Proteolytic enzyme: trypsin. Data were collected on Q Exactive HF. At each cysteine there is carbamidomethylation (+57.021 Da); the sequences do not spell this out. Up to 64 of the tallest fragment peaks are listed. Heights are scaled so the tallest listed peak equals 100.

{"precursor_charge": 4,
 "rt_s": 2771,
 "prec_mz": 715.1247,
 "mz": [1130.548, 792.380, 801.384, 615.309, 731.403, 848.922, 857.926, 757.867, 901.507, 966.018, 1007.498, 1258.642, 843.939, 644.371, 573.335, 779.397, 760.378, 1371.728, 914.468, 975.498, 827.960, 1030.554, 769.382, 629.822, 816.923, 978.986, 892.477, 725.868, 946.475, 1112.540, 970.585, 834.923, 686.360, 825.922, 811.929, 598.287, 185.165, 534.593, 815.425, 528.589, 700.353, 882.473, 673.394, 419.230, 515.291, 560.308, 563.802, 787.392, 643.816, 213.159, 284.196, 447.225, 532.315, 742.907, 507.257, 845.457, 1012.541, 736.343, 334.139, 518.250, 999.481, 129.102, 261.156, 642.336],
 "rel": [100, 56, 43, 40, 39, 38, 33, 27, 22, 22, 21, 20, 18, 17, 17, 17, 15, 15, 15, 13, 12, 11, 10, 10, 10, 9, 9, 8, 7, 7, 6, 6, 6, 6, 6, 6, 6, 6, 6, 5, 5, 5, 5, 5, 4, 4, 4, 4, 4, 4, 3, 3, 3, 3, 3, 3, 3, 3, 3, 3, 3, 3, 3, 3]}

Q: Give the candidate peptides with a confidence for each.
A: RM(+15.99)PGLAHPHLCLDSILEGISAGGAAGLK, 0.98

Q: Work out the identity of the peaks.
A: 573.335: y7, 644.371: y8, 731.403: y9, 901.507: y11, 1030.554: y12, 642.336: b6, 779.397: b7, 507.257: b9^2, 563.802: b10^2, 643.816: b11^2, 700.353: b12^2, 757.867: b13^2, 801.384: b14^2, 534.593: b14^3, 857.926: b15^2, 914.468: b16^2, 978.986: b17^2, 1007.498: b18^2, 129.102: y1-18, 1012.541: y12-18, 792.380: b14-18^2, 848.922: b15-18^2, 736.343: int. PHLCLD
Another precursor seems to contribute: VLFEGILLKPSMVTPGAENK (3+, m/z 715.06): 213.159: b2, 261.156: y2, 615.309: y6, 815.425: y8, 1130.548: y11, 1258.642: y12, 1371.728: y13